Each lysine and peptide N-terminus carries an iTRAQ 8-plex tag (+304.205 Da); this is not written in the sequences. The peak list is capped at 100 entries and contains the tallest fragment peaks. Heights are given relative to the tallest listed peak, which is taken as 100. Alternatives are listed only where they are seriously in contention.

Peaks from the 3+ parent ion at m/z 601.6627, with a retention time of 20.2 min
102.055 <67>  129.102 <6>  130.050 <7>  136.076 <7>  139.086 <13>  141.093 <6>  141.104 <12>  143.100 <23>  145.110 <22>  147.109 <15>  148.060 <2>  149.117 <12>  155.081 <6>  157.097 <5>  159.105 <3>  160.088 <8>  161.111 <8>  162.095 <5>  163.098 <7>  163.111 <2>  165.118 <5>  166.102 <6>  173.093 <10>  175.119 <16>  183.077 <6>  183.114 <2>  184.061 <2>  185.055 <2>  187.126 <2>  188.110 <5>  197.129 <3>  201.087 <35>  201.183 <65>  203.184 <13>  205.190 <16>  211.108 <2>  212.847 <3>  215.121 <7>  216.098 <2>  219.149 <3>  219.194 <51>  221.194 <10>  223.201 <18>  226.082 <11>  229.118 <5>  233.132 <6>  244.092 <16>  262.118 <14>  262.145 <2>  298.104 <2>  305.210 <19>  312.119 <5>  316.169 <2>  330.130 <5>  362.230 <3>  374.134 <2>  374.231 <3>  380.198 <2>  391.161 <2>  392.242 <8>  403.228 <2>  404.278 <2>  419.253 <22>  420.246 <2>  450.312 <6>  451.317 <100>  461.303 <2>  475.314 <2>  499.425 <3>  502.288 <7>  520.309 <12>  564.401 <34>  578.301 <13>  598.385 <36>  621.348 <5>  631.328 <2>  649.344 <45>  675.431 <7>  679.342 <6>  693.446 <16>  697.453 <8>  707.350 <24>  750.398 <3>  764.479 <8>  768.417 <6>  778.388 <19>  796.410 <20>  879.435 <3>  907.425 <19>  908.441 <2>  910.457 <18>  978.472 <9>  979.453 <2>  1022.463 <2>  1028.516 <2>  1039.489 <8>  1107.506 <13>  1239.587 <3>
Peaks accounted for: 451.32 = y1, 102.06 = imm. E, 649.34 = b3, 564.40 = y2, 419.25 = b1, 796.41 = b4, 305.21 = whole tag, 778.39 = b4-H2O, 910.46 = b5, 693.45 = y3, 520.31 = b2, 764.48 = y4, 1039.49 = b6, 675.43 = y3-H2O, 502.29 = b2-H2O, 768.42 = a4, 330.13 = internal EAE, 312.12 = internal EAE-H2O, 621.35 = a3, 1239.59 = b8, 374.23 = y4-NH3++, 391.16 = internal EFN, 631.33 = b3-H2O, 1022.46 = b6-NH3
Putative IDs:
* NTEFNEAELK	near certain
PTMs: only the fixed ones | Precursor error: -0.5 ppm | Explained intensity: 39% | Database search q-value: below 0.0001 | Protein: Hippocalcin-like protein 4 (A0A3Q1FWV4) | Location: 19-28 | Organism: Acanthochromis polyacanthus | Observed mass: 1801.966 Da
Probable second peptide in the scan: SGEEAEAEVFK [z=3] - 598.39 = y2, 697.45 = y3, 707.35 = b4, 907.43 = b6, 978.47 = b7, 1107.51 = b8

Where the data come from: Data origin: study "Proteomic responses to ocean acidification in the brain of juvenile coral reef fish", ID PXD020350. Derived from Acanthochromis polyacanthus. Sample conditions: material: whole brain; time: juvenile, 5 weeks old; extract: protein, tryptic peptides, SCX fractionated; mixed channels: control and elevated CO2 (short-term, long-term, inter-generational) for sensitive and tolerant parental phenotypes. Protease used: trypsin. Instrument | Q Exactive HF.